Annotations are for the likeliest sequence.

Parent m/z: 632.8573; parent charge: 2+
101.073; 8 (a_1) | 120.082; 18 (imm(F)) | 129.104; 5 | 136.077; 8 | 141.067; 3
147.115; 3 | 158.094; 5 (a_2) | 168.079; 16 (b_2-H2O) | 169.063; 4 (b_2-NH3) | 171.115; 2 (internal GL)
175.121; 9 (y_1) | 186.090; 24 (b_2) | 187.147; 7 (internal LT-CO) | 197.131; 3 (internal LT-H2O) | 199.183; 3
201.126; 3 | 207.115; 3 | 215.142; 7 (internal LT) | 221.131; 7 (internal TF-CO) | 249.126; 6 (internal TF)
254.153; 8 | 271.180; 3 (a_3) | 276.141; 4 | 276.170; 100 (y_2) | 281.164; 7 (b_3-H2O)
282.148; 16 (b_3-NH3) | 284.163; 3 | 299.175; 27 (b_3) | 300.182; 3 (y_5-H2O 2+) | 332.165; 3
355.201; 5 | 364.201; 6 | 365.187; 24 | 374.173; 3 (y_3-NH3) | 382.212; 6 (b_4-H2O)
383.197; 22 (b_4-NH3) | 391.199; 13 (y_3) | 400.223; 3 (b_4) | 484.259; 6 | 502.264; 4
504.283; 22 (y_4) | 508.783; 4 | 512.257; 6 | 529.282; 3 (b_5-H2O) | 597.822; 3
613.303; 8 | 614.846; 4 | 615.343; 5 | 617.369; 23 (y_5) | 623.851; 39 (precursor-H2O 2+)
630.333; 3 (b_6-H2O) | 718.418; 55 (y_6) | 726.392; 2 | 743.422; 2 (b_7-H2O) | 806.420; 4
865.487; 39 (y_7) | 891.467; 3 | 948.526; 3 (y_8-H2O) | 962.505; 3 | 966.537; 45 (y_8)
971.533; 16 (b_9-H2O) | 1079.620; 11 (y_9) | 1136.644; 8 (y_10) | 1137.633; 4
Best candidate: QGLTFTIIDTR
Chance of being right: 0.99
Monoisotopic mass: 1263.6823 Da
Intensity explained: 81%
Bond coverage: 10 of 10
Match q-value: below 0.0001
Observed mass: 1263.700 Da

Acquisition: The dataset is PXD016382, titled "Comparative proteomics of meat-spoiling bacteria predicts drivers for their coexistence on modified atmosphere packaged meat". Experimental condition: material: bacterial cells; medium: meat simulation medium; time: exponential growth phase. Protease: trypsin. Fragment spectra were generated by HCD and measured on Q Exactive HF-X.